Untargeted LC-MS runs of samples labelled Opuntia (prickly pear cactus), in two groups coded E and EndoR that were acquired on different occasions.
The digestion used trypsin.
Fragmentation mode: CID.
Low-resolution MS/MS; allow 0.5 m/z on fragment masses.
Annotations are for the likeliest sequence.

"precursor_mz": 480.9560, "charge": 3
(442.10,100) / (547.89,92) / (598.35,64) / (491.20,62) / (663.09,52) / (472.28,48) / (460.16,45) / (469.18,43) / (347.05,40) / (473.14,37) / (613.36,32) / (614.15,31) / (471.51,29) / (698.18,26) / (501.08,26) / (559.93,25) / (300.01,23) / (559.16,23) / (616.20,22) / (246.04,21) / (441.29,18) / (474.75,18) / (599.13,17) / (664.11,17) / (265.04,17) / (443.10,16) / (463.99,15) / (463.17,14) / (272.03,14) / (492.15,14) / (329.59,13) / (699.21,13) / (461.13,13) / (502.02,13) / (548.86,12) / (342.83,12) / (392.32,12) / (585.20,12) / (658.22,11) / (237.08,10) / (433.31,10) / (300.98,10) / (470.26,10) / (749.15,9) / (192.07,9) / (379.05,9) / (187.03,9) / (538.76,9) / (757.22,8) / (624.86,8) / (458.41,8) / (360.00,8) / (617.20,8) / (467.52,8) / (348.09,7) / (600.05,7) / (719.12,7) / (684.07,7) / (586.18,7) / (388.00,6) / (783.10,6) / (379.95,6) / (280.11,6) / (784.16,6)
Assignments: 246.04 [y2 +AR], 347.05 [y3 +T], 460.16 [y4 +L], 559.16 [y5 +V], 280.11 [y5 2+], 658.22 [y6 +V], 757.22 [y7 +V], 379.05 [y7 2+], 585.20 [b6], 684.07 [b7 +V], 342.83 [b7 2+], 392.32 [b8 2+ +V], 442.10 [b9 2+ +V], 491.20 [b10 2+ +V], 547.89 [b11 2+ +L], 598.35 [b12 2+ +T], 461.13 [y4 isotope]
Peptide call: QLASQGVVVVLTAR [99%]
Molecular formula: C63H113N19O19; Calculated monoisotopic mass: 1439.8460 Da; Explained intensity: 41%